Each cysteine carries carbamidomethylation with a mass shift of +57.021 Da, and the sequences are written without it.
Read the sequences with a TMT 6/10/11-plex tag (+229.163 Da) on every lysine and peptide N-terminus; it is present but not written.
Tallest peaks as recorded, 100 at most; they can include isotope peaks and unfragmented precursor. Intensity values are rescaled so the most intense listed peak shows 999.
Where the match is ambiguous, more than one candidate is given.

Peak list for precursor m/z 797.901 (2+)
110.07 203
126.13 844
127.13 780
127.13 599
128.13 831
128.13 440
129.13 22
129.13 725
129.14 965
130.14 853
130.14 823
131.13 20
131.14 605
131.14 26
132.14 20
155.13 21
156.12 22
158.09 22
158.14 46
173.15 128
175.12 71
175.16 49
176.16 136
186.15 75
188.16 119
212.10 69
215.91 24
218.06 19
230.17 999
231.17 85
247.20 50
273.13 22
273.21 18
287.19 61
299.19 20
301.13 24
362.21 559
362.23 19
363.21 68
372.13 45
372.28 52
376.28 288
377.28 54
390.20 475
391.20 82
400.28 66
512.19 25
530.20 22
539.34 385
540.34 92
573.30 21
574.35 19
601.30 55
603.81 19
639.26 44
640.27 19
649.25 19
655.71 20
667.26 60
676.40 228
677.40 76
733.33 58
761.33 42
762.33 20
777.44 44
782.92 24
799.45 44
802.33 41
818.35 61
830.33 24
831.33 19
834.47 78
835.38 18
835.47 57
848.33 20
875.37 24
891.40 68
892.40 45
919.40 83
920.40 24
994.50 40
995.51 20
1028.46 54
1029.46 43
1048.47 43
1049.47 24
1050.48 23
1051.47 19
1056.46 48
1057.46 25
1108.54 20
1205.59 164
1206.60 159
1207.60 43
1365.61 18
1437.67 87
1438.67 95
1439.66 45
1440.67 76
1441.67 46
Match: CPNCGTHYK
Chance of being right: 99%
PTMs: only the fixed ones
Matched intensity: 87%
Backbone bonds with an ion: 8 of 8
Neutral mass: 1593.787 Da
What each peak is: 110.07 imm H | 126.13 reporter ion | 127.13 reporter ion | 127.13 reporter ion | 128.13 reporter ion | 128.13 reporter ion | 129.13 reporter ion | 129.13 reporter ion | 129.14 reporter ion | 130.14 reporter ion | 130.14 reporter ion | 131.13 reporter ion | 131.14 reporter ion | 131.14 reporter ion | 132.14 reporter ion+i | 212.10 int(PN) | 218.06 int(CG) | 230.17 cleaved tag | 231.17 cleaved tag+i | 273.13 int(HY-CO) | 301.13 int(HY) | 362.21 a1 | 363.21 a1+i | 372.13 int(PNC) | 376.28 y1 | 377.28 y1+i | 390.20 b1 | 391.20 b1+i | 530.20 int(PNCGT) | 539.34 y2 | 540.34 y2+i | 573.30 a3 | 601.30 b3 | 667.26 int(PNCGTH) | 676.40 y3 | 677.40 y3+i | 733.33 a4 | 761.33 b4 | 762.33 b4+i | 777.44 y4 | 818.35 b5 | 834.47 y5 | 835.47 y5+i | 891.40 a6 | 892.40 a6+i | 919.40 b6 | 920.40 b6+i | 994.50 y6 | 995.51 y6+i | 1028.46 a7 | 1029.46 a7+i | 1056.46 b7 | 1057.46 b7+i | 1108.54 y7 | 1205.59 y8 | 1206.60 y8+i | 1207.60 y8+2i

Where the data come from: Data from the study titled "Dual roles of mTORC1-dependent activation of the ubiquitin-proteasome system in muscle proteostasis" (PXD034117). The origin of the sample is Mus musculus. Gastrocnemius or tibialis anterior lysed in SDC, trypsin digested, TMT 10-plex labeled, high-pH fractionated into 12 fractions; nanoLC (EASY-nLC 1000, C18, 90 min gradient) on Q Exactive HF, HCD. Conditions of this sample: material: skeletal muscle. Digested with trypsin. Instrument = Q Exactive HF.